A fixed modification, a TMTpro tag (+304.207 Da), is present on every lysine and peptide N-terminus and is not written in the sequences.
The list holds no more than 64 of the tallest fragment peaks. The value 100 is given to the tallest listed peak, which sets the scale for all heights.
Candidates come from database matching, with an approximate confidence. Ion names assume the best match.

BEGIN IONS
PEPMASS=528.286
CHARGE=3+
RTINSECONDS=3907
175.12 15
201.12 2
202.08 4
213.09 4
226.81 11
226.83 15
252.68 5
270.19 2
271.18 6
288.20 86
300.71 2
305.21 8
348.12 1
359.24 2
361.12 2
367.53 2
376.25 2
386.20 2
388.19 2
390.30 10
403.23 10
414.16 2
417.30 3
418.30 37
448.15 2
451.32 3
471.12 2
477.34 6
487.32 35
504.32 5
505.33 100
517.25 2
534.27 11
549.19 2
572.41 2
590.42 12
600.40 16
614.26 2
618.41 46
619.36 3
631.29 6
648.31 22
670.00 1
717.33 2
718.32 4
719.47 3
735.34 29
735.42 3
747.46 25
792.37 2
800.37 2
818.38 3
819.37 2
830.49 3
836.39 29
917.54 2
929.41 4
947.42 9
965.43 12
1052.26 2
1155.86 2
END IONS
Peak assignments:
- y1, 175.12
- y2, 288.20
- y3, 403.23
- y4, 534.27
- y5, 648.31
- y6, 735.34
- y7, 836.39
- y8, 965.43
- b1, 418.30
- b2, 505.33
- b3, 618.41
- b4, 747.46
- y2-H2O, 270.19
- y2-NH3, 271.18
- y3-NH3, 386.20
- y4-NH3, 517.25
- y5-NH3, 631.29
- y6-H2O, 717.33
- y6-NH3, 718.32
- y7-H2O, 818.38
- y7-NH3, 819.37
- y8-H2O, 947.42
- b2-H2O, 487.32
- b3-H2O, 600.40
- b5-H2O, 830.49
- a1, 390.30
- a2, 477.34
- a3, 590.42
- a4, 719.47
- int SI, 201.12
- int SN, 202.08
- int NMD, 361.12
- int SNMD, 448.15
- cleaved tag, 305.21
Peptide call: ISIETSNMDIR (confidence 99%)
Formula: C60[13C]7H116N16[15N]2O23S
Monoisotopic mass: 1581.8357 Da
Explained intensity: 87%
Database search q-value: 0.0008
Species: Bdellovibrio bacteriovorus
Precursor neutral mass: 1581.836 Da
Order not shown by the fragments: none

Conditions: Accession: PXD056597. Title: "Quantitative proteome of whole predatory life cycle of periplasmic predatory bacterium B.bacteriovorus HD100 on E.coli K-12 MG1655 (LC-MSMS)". Origin (species): Bdellovibrio bacteriovorus HD100. Sample details: strain: HD100 and K-12 MG1655; material: cell pellet; genotype: wild type; medium: Ca/HEPES buffer. Proteins were subjected to digestion with trypsin. Instrument used: Orbitrap Fusion Lumos.